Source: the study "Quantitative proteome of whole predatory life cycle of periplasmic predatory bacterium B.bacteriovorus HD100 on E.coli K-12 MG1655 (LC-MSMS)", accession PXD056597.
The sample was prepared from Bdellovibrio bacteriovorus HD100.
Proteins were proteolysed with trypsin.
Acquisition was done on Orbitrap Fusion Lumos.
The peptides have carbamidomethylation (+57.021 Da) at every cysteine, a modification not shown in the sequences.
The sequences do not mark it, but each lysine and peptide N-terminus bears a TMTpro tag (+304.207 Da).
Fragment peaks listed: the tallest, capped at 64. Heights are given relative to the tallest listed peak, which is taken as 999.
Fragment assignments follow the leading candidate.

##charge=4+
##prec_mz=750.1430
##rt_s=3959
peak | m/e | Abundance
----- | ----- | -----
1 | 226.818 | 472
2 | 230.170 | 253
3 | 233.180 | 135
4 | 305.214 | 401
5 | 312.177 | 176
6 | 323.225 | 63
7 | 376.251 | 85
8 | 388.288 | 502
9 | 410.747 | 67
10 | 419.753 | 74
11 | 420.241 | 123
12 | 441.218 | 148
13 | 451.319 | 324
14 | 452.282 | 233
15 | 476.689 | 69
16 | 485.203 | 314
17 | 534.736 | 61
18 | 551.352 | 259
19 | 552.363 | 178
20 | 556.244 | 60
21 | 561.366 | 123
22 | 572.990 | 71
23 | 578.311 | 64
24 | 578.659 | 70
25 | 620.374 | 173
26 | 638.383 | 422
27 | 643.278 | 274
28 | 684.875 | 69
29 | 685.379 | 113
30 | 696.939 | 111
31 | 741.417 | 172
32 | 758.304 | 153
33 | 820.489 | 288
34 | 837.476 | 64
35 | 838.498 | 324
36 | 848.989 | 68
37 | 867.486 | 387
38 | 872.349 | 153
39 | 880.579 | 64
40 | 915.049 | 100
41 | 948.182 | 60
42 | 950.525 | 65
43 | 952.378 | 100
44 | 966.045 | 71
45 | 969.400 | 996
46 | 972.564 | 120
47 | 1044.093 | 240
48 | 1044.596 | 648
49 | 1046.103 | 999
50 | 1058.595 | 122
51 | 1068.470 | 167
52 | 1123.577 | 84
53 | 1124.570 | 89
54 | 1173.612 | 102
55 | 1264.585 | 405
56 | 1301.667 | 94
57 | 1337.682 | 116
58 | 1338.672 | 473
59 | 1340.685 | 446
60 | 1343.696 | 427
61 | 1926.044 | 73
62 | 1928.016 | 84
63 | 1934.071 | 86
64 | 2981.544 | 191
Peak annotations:
- 312.177: y2
- 441.218: y3
- 556.244: y4
- 643.278: y5
- 758.304: y6
- 872.349: y7
- 969.400: y8
- 485.203: y8 2+
- 1068.470: y9
- 534.736: y9 2+
- 1264.585: y11
- 452.282: b1
- 551.352: b2
- 638.383: b3
- 838.498: b5
- 1173.612: b8
- 1301.667: b9
- 867.486: b10 2+
- 1343.696: b19 2+
- 952.378: y8-NH3
- 476.689: y8-NH3 2+
- 620.374: b3-H2O
- 820.489: b5-H2O
- 561.366: internal QK
- 305.214: intact tag
What it could be:
1) FVSLSYGDQKPVVPNDSDEHR - 99%
PTMs: only the fixed ones
Formula: C120[13C]14H207N31[15N]4O42
Mass error: -2.0 ppm
Backbone bonds with an ion: 15 of 20
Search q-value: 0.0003
Precursor neutral mass: 2996.543 Da